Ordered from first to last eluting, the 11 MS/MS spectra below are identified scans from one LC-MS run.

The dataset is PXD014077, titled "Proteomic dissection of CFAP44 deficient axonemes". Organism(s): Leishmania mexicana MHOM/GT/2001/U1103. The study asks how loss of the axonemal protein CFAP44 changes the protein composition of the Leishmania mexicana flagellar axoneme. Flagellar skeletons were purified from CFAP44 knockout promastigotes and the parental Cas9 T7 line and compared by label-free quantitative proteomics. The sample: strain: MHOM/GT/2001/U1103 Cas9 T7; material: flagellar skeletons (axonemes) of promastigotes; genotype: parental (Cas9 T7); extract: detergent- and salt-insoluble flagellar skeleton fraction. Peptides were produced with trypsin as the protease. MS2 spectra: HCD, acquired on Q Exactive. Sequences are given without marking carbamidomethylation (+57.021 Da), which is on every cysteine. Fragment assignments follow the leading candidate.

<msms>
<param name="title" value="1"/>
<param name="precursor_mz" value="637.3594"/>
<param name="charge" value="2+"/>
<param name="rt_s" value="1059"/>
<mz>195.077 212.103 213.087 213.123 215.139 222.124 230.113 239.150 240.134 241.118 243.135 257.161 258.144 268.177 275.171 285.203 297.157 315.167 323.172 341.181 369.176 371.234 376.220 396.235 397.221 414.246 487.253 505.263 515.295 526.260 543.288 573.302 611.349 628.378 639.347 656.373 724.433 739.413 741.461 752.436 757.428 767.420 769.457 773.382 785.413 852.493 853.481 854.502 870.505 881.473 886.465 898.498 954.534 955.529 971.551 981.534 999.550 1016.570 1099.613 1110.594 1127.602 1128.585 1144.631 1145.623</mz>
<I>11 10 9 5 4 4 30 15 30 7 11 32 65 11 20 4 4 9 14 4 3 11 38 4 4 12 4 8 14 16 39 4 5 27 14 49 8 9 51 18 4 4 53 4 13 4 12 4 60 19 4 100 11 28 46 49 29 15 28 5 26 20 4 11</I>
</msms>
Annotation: 275.171 (y2) | 376.220 (y3) | 505.263 (y4) | 285.203 (b2) | 414.246 (b3) | 543.288 (b4) | 656.373 (b5) | 769.457 (b6) | 898.498 (b7) | 999.550 (b8) | 1127.602 (b9) | 257.161 (y2-H2O) | 258.144 (y2-NH3) | 487.253 (y4-H2O) | 268.177 (b2-NH3) | 396.235 (b3-H2O) | 397.221 (b3-NH3) | 526.260 (b4-NH3) | 639.347 (b5-NH3) | 752.436 (b6-NH3) | 881.473 (b7-NH3) | 981.534 (b8-H2O) | 515.295 (a4) | 628.378 (a5) | 741.461 (a6) | 870.505 (a7) | 971.551 (a8) | 1099.613 (a9) | 212.103 (int TQ-H2O) | 215.139 (int EL-CO) | 230.113 (int TQ) | 243.135 (int EL)
What it could be:
  RKEELLETQK, 0.99
Modified residues: none
Matched intensity: 75%
From protein: Radial spoke protein 3 (LMXM_27_0520, E9AYV3)

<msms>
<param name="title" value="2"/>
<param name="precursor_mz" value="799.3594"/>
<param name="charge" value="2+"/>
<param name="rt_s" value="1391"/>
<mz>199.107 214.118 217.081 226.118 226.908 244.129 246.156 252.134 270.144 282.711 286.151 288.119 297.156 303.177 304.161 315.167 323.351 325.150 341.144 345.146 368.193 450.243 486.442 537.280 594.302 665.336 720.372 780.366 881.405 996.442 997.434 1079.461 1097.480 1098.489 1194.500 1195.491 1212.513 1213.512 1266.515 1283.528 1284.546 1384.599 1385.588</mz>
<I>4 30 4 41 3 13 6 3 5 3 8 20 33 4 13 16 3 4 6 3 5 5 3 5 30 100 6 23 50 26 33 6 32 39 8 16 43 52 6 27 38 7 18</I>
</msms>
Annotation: 303.177 (y2) | 450.243 (y3) | 537.280 (y4) | 594.302 (y5) | 665.336 (y6) | 780.366 (y7) | 881.405 (y8) | 996.442 (y9) | 1097.480 (y10) | 1212.513 (y11) | 1283.528 (y12) | 1384.599 (y13) | 214.118 (b3) | 315.167 (b4) | 286.151 (y2-NH3) | 1079.461 (y10-H2O) | 1194.500 (y11-H2O) | 1195.491 (y11-NH3) | 1266.515 (y12-NH3) | 297.156 (b4-H2O) | 368.193 (b5-H2O) | 217.081 (int DT) | 226.118 (int AAT-H2O) | 244.129 (int AAT) | 288.119 (int TAD) | 1098.489 (y10 M+1) | 1213.512 (y11 M+1)
What it could be:
  AAATADTDTDAGSFQR, 0.99
Modified residues: none
Matched intensity: 81%
From protein: ELMO domain-containing protein (LMXM_19_1570, E9ASB0)

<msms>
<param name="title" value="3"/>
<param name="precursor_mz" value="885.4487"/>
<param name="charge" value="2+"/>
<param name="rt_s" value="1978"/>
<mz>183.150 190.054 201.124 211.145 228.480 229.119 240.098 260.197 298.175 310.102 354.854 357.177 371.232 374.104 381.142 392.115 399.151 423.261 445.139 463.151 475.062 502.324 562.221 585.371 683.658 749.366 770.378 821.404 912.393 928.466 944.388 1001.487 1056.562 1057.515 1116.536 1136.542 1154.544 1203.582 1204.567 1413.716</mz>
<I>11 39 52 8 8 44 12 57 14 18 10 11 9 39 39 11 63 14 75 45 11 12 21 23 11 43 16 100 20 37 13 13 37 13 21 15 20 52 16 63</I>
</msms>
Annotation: 260.197 (y2) | 502.324 (y4) | 928.466 (y8) | 1116.536 (y10) | 1203.582 (y11) | 1413.716 (y13) | 229.119 (b2) | 357.177 (b3) | 371.232 (y3-H2O) | 201.124 (a2) | 298.175 (int PIS)
What it could be:
  VEQPISSTSHSDIELK, 0.90
Modified residues: none
Matched intensity: 33%
From protein: aspartate--tRNA ligase (LMXM_29_0460, E9B0H1)

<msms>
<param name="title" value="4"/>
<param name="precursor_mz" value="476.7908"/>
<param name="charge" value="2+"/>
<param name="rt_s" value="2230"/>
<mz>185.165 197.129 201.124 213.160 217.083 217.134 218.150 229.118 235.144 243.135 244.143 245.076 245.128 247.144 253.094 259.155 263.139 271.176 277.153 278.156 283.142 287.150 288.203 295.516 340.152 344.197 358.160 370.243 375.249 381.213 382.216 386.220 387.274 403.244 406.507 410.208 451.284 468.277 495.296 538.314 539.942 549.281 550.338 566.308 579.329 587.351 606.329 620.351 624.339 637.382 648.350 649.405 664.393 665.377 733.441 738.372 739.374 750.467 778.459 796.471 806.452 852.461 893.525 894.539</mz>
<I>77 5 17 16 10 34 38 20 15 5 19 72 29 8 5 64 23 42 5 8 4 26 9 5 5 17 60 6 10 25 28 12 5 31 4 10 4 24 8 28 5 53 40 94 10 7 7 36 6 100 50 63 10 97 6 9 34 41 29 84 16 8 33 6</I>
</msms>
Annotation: 288.203 (y2) | 387.274 (y3) | 550.338 (y4) | 649.405 (y5) | 796.471 (y6) | 403.244 (b3) | 566.308 (b4) | 665.377 (b5) | 778.459 (b6) | 271.176 (y2-NH3) | 370.243 (y3-NH3) | 287.150 (b2-NH3) | 386.220 (b3-NH3) | 549.281 (b4-NH3) | 648.350 (b5-NH3) | 375.249 (a3) | 538.314 (a4) | 637.382 (a5) | 750.467 (a6) | 468.277 (parent-NH3++) | 185.165 (int VI-CO) | 213.160 (int VI) | 235.144 (int VY-CO) | 247.144 (int FV) | 263.139 (int VY) | 410.208 (int FVY)
What it could be:
  RFVYVIR, 0.99
Modified residues: none
Matched intensity: 59%
From protein: Dynein heavy chain, cytoplasmic (LMXM_25_0980, E9AXH6)

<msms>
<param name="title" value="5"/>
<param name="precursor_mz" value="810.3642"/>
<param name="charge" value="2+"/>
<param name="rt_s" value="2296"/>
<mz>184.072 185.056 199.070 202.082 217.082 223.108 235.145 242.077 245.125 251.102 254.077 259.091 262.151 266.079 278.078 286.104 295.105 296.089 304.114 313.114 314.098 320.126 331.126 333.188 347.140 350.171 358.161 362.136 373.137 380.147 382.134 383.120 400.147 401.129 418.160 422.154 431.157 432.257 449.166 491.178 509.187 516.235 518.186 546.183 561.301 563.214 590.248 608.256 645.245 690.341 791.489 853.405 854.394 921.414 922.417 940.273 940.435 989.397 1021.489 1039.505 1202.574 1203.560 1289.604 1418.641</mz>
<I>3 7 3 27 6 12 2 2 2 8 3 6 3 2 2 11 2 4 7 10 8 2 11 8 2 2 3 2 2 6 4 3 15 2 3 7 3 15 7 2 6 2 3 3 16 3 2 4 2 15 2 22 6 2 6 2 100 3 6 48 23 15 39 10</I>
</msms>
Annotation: 262.151 (y2) | 333.188 (y3) | 432.257 (y4) | 561.301 (y5) | 690.341 (y6) | 853.405 (y7) | 940.435 (y8) | 1039.505 (y9) | 1202.574 (y10) | 1289.604 (y11) | 1418.641 (y12) | 202.082 (b2) | 331.126 (b3) | 418.160 (b4) | 245.125 (y2-NH3) | 922.417 (y8-H2O) | 1021.489 (y9-H2O) | 184.072 (b2-H2O) | 185.056 (b2-NH3) | 313.114 (b3-H2O) | 314.098 (b3-NH3) | 400.147 (b4-H2O) | 401.129 (b4-NH3) | 563.214 (b5-H2O) | 199.070 (int SE-H2O) | 217.082 (int SE) | 223.108 (int SY-CO) | 251.102 (int SY) | 259.091 (int EE) | 286.104 (int SES-H2O) | 304.114 (int SES) | 350.171 (int SYV) | 358.161 (int EEV) | 362.136 (int ESY-H2O) | 380.147 (int ESY) | 422.154 (int YEE) | 509.187 (int SYEE)
What it could be:
  NSESYVSYEEVASR, 0.99
Modified residues: none
Matched intensity: 85%
From protein: DM10 domain-containing protein (LMXM_27_0870, E9AYY9)

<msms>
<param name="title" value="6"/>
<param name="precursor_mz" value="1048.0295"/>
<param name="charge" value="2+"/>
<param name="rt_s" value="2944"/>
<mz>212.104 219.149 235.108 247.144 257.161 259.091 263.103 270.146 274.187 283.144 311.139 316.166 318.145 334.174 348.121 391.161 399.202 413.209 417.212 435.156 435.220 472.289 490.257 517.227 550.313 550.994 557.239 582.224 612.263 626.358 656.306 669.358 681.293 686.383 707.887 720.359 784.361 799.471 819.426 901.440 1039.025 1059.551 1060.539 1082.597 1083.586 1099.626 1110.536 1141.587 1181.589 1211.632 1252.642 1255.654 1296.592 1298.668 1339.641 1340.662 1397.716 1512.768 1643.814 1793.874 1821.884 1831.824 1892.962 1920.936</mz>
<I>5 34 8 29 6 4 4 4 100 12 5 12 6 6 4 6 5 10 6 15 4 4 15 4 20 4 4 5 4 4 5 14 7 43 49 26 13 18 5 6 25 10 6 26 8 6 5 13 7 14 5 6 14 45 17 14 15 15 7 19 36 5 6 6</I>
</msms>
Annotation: 274.187 (y2) | 490.257 (y4) | 686.383 (y6) | 799.471 (y7) | 1099.626 (y10) | 550.313 (y10++) | 707.887 (y13++) | 247.144 (b2) | 334.174 (b3) | 435.220 (b4) | 681.293 (b6) | 1296.592 (b12) | 1821.884 (b17) | 1920.936 (b18) | 257.161 (y2-NH3) | 669.358 (y6-NH3) | 1082.597 (y10-NH3) | 1211.632 (y11-NH3) | 1298.668 (y12-NH3) | 1397.716 (y13-NH3) | 1512.768 (y14-NH3) | 1643.814 (y15-NH3) | 316.166 (b3-H2O) | 417.212 (b4-H2O) | 219.149 (a2) | 1793.874 (a17) | 1039.025 (parent-H2O++) | 235.108 (int FS) | 348.121 (int TMD) | 435.156 (int STMD)
What it could be:
  VFSTMDVSESGRLPVSEVR, 0.99
Modified residues: none
Matched intensity: 71%
From protein: EF-hand domain-containing protein (LMXM_34_4060, E9B6T5)

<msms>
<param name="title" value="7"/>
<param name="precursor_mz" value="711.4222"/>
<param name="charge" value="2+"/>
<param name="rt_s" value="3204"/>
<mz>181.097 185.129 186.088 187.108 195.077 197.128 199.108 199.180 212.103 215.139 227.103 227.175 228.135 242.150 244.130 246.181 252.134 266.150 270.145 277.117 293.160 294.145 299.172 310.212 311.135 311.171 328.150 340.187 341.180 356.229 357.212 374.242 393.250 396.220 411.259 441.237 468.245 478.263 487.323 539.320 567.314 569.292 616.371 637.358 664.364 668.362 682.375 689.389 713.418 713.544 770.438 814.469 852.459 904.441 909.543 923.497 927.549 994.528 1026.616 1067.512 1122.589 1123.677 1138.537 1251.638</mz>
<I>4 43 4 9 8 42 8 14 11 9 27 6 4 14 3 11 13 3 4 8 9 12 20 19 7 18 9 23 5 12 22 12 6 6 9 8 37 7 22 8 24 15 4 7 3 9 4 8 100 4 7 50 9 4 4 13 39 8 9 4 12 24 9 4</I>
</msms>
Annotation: 246.181 (y2) | 374.242 (y3) | 487.323 (y4) | 616.371 (y5) | 713.418 (y6) | 357.212 (y6++) | 814.469 (y7) | 927.549 (y8) | 1026.616 (y9) | 1123.677 (y10) | 185.129 (b2) | 299.172 (b3) | 396.220 (b4) | 356.229 (y3-H2O) | 909.543 (y8-H2O) | 478.263 (b5-NH3) | 181.097 (int TP-H2O) | 186.088 (int AN) | 197.128 (int PV) | 199.108 (int TP) | 212.103 (int NP) | 215.139 (int LT) | 227.103 (int PE) | 228.135 (int QV) | 242.150 (int LQ) | 310.212 (int PVL) | 311.171 (int NPV) | 328.150 (int TPE) | 340.187 (int PEL) | 411.259 (int PVLT) | 441.237 (int LTPE) | 468.245 (int PELQ) | 637.358 (int PVLTPE)
What it could be:
  LANPVLTPELQVK, 0.99
Modified residues: none
Matched intensity: 72%
From protein: Dynein heavy chain (LMXM_14_1060, E9APV2)
Looks chimeric with: IINEPTAAAIAYGLDKGDDGK (3+, m/z 711.37): 227.175 (b2) | 567.314 (b5) | 668.362 (b6) | 904.441 (y9) | 1138.537 (y11)

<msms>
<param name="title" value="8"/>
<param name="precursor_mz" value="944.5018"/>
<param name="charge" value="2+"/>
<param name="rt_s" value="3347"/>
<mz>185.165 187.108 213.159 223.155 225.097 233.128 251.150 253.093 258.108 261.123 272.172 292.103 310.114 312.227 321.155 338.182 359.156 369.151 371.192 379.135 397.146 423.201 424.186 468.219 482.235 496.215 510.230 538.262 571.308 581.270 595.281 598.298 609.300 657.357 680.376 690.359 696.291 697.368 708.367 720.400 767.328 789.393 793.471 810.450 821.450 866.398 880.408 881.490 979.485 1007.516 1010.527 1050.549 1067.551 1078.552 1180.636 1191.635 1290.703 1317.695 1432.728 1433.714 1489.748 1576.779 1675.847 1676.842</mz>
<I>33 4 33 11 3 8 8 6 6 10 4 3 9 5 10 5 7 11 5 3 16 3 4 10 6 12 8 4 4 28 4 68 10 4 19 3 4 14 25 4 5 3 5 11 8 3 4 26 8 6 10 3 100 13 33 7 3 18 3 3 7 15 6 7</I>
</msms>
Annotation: 338.182 (y2) | 598.298 (y4) | 697.368 (y5) | 810.450 (y6) | 881.490 (y7) | 1010.527 (y8) | 1067.551 (y9) | 1180.636 (y10) | 1317.695 (y11) | 1432.728 (y12) | 1489.748 (y13) | 1576.779 (y14) | 1675.847 (y15) | 213.159 (b2) | 312.227 (b3) | 571.308 (b6) | 708.367 (b7) | 821.450 (b8) | 1007.516 (b10) | 1078.552 (b11) | 1191.635 (b12) | 1290.703 (b13) | 321.155 (y2-NH3) | 581.270 (y4-NH3) | 690.359 (b7-H2O) | 185.165 (a2) | 680.376 (a7) | 187.108 (int VS) | 223.155 (int HI-CO) | 225.097 (int DH-CO) | 233.128 (int PY-CO) | 251.150 (int HI) | 253.093 (int DH) | 258.108 (int GEA) | 261.123 (int PY) | 310.114 (int GDH) | 359.156 (int VSGD) | 371.192 (int IGEA) | 397.146 (int SGDH) | 423.201 (int GDHI) | 424.186 (int PYY) | 1676.842 (y15 M+1)
What it could be:
  LVVSGDHIGEALVPYYR, 0.99
Modified residues: none
Matched intensity: 84%
From protein: Uncharacterized protein (LMXM_34_4690, E9B6Z8)

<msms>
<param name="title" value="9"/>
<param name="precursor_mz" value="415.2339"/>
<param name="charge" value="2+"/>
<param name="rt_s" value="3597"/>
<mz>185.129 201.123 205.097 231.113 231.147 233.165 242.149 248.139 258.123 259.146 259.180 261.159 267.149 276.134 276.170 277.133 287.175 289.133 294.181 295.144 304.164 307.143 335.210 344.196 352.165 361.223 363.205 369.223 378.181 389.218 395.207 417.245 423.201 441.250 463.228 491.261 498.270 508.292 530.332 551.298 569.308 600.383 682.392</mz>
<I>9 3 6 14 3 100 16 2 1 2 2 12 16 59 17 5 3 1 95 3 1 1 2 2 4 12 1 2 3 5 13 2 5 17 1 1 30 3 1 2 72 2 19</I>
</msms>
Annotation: 294.181 (y2) | 441.250 (y3) | 498.270 (y4) | 569.308 (y5) | 682.392 (y6) | 261.159 (b2) | 389.218 (b4) | 276.170 (y2-H2O) | 233.165 (a2) | 361.223 (a4) | 185.129 (int LA) | 205.097 (int GF) | 242.149 (int LAG) | 267.149 (int FF-CO) | 276.134 (int AGF) | 295.144 (int FF) | 352.165 (int GFF) | 423.201 (int AGFF)
What it could be:
  FLAGFFK, 0.99
Modified residues: none
Matched intensity: 87%
From protein: Glycosomal membrane protein (LMXM_28_2260, E9B047)

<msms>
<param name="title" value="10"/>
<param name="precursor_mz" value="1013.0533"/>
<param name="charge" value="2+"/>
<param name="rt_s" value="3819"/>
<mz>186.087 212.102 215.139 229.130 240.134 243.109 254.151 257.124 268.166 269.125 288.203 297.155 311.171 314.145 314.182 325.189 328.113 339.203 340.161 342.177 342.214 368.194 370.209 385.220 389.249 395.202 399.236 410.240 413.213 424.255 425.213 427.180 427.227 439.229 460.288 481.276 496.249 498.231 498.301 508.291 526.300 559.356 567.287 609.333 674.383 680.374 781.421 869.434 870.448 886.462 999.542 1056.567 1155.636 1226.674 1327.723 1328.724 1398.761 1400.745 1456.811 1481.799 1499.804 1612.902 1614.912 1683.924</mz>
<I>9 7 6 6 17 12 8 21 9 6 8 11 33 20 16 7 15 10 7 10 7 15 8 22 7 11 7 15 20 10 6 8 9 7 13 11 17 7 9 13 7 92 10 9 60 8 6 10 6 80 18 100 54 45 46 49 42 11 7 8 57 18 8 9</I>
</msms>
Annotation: 288.203 (y2) | 389.249 (y3) | 460.288 (y4) | 559.356 (y5) | 674.383 (y6) | 886.462 (y8) | 999.542 (y9) | 1056.567 (y10) | 1155.636 (y11) | 1226.674 (y12) | 1327.723 (y13) | 1398.761 (y14) | 1499.804 (y15) | 1612.902 (y16) | 1683.924 (y17) | 342.177 (b5) | 413.213 (b6) | 526.300 (b7) | 869.434 (y8-NH3) | 1481.799 (y15-H2O) | 395.202 (b6-H2O) | 508.291 (b7-H2O) | 609.333 (b8-H2O) | 680.374 (b9-H2O) | 781.421 (b10-H2O) | 314.182 (a5) | 385.220 (a6) | 498.301 (a7) | 186.087 (int GGA) | 215.139 (int LT) | 257.124 (int GGAA) | 268.166 (int GLP) | 328.113 (int PDD) | 427.180 (int PDDV) | 1328.724 (y13 M+1)
What it could be:
  GVGGAALTATAVGLPDDVATLR, 0.99
Modified residues: none
Matched intensity: 75%
From protein: Uncharacterized protein (LMXM_11_0890, E9ANN3)

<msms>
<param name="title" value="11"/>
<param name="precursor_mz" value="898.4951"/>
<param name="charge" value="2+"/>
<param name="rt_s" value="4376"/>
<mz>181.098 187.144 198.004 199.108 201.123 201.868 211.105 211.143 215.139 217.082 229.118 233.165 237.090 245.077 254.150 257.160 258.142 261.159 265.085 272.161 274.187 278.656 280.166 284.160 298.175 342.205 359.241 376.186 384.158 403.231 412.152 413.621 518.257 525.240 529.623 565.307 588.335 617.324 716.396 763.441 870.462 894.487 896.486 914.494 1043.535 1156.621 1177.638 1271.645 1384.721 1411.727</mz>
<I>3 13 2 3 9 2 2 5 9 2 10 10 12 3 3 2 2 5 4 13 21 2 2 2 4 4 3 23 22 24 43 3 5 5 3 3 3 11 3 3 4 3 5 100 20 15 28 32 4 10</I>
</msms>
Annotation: 359.241 (y3) | 763.441 (y7) | 894.487 (y8) | 1177.638 (y11) | 1411.727 (y13) | 215.139 (b2) | 272.161 (b3) | 716.396 (b7) | 254.150 (b3-H2O) | 187.144 (a2)
What it could be:
  TLGISFPSVMVSAFLAR, 0.99
Modified residues: none
Matched intensity: 17%
From protein: Carbamoyl phosphate synthase arginine-specific large chain (LMXM_16_0590, E9AQL8)